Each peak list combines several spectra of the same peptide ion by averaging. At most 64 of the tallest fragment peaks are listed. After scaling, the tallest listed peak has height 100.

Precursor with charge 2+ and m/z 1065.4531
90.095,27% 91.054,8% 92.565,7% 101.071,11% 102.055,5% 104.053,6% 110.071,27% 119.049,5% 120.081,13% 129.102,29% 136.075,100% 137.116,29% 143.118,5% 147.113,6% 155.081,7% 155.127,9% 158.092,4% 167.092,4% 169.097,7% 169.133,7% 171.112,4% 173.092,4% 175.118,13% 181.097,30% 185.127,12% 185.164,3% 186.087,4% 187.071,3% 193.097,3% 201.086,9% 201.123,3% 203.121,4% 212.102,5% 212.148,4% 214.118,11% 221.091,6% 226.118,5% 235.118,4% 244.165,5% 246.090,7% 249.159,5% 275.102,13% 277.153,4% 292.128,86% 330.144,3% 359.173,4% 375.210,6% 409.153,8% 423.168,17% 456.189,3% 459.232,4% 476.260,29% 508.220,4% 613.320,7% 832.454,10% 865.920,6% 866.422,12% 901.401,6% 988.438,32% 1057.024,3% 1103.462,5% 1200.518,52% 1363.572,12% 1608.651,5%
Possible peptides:
* YQMVNMYPDSGQCHPFGR (prob. 99%)
Molecular formula: C92H132N26O27S3
Explained intensity: 61%
Source protein: Protein TraU (traU, P18471)
Protein positions: 282-299
Taxon: Escherichia coli
Order not fixed by the main ion series: Y1-Q2, N5-M6, G11-C13, P15-G17
Matched peaks: 136.075 is Imm-Y | 292.128 is b2 | 1200.518 is y11 | 988.438 is y9 | 476.260 is y4 | 110.071 is Imm-H | 423.168 is b3 | 120.081 is Imm-F | 175.118 is y1 | 275.102 is b2-NH3 | 1363.572 is y12 | 214.118 is int. VN | 101.071 is Imm-Q | 409.153 is int. NMY | 246.090 is int. NM | 613.320 is y5 | 104.053 is Imm-M | 901.401 is y8 | 1608.651 is y14 | 1103.462 is y10 | 359.173 is int. QMV | 235.118 is int. HP | 186.087 is int. GQ | 459.232 is y4-NH3 | 158.092 is y1-NH3 | 508.220 is int. VNMY

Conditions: The biological source of the sample is Escherichia coli. Fragmentation type: HCD.